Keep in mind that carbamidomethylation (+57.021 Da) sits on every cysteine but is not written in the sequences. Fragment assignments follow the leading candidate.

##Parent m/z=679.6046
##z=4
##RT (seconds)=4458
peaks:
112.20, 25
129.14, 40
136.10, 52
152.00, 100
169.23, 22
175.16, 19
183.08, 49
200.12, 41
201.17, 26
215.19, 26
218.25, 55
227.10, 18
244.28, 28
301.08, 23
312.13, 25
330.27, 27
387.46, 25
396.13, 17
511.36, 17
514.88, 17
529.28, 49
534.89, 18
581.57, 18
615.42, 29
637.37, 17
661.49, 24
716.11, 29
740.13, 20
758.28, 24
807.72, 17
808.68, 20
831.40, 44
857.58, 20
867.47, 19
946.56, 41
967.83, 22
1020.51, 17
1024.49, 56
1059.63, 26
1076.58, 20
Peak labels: {"218.25": "y2", "529.28": "y5", "758.28": "y7", "1020.51": "y9", "807.72": "y14²⁺", "1024.49": "y18²⁺", "716.11": "y19³⁺", "129.14": "y1-H2O", "396.13": "b4-H2O", "661.49": "b13-H2O²⁺", "200.12": "a2 or y2-H2O", "857.58": "y8 or y15²⁺", "136.10": "Y immonium"}
Candidate: QVAN[Deamidated]GVVDAFVHTVEQYVTKPVDAK [tentative, 40%]; alternatively QVANGVVDAFVHTVEQ[Deamidated]YVTKPVDAK [speculative, 20%]; alternatively Q[Deamidated]VANGVVDAFVHTVEQYVTKPVDAK [speculative, 20%]
Same sequence; the site is what is uncertain.
Species: Escherichia coli
Measured neutral mass: 2714.389 Da

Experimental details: The sample derives from Escherichia coli. Sample details: material: cell pellet; medium: Mueller-Hinton II broth; time: overnight culture. Protein cleavage by trypsin. Data were collected with HCD fragmentation on Orbitrap Fusion Lumos. The fragment scans are low resolution (about ±0.5 m/z).